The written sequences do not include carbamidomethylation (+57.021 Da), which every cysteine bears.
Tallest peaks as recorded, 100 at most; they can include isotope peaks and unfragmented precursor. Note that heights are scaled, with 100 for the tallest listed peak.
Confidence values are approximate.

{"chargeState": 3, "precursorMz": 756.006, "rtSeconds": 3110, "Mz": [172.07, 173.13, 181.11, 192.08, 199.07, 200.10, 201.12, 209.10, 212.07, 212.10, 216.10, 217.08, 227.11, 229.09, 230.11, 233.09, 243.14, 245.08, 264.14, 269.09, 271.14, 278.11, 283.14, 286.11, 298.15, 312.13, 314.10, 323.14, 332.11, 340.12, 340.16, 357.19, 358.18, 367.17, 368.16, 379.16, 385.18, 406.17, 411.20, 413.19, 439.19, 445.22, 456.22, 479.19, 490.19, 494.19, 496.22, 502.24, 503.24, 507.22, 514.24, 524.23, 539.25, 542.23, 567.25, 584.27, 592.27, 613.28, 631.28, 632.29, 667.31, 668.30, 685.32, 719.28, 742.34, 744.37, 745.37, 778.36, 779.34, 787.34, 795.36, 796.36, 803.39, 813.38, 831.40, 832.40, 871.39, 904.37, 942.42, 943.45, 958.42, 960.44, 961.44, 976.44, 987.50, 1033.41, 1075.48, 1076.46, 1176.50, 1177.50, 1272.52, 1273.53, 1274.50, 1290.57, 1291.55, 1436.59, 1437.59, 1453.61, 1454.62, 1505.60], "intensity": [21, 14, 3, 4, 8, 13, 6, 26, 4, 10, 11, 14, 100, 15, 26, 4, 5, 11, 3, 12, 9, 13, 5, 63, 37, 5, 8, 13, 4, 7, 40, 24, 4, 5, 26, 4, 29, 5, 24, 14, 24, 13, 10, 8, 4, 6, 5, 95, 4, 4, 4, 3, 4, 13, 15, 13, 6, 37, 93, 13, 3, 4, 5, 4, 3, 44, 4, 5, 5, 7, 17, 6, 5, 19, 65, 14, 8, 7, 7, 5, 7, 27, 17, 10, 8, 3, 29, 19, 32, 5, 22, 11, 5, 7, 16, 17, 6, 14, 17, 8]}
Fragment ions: y2 (227.11), y3 (298.15), y4 (445.22), y5 (502.24), y6 (631.28), y7 (744.37), y8 (831.40), y9 (960.44), y10 (1075.48), y11 (1176.50), y13 (1453.61), b2 (172.07), b3 (229.09), b4 (286.11), b5 (385.18), b6 (456.22), b7 (584.27), b8 (685.32), b9 (813.38), b10 (976.44), y2-H2O (209.10), y6-H2O (613.28), y9-H2O (942.42), y13-NH3 (1436.59), b3-NH3 (212.07), b4-NH3 (269.09), b5-H2O (367.17), b5-NH3 (368.16), b6-NH3 (439.19), b7-NH3 (567.25), b8-H2O (667.31), b8-NH3 (668.30), b9-H2O (795.36), b15-NH3 (1505.60), a5 (357.19), SI-CO internal (173.13), TD-H2O internal (199.07), AQ internal (200.10), SI internal (201.12), QT-H2O internal (212.10), NT internal (216.10), TD internal (217.08), QT internal (230.11), DE internal (245.08), GGGV internal (271.14), YN internal (278.11), DES-H2O internal (314.10), DES internal (332.11), YNT internal (379.16), QYN internal (406.17), GFAH internal (413.19), YNTD internal (494.19), TQYN internal (507.22), y5 M+1 (503.24), y6 M+1 (632.29), y7 M+1 (745.37), b9-H2O M+1 (796.36), y8 M+1 (832.40), y11 M+1 (1177.50), y13-NH3 M+1 (1437.59), y13 M+1 (1454.62)
Putative IDs:
* NGGGVAQTQYNTDESIEGFAHA (99%)
Backbone bonds with an ion: 19 of 21
From protein: Isocitrate dehydrogenase [NADP] (SMACR_06282, A0A8S8ZWI8)
Position in protein: 225-246
Neutral mass: 2264.996 Da
Cleavage: one end was not made by the enzyme
Residues the ladder does not order: N1-G2, H21-A22

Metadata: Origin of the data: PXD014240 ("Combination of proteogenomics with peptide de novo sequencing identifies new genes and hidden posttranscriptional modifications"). The sample originates from Sordaria macrospora. The sample: strain: R19027 (wild type); genotype: wild type; genome: PRJNA391581; material: mycelium; time: 7 days; medium: BMM liquid medium; method: trypsin digestion, pH 8. Proteins were proteolysed with trypsin.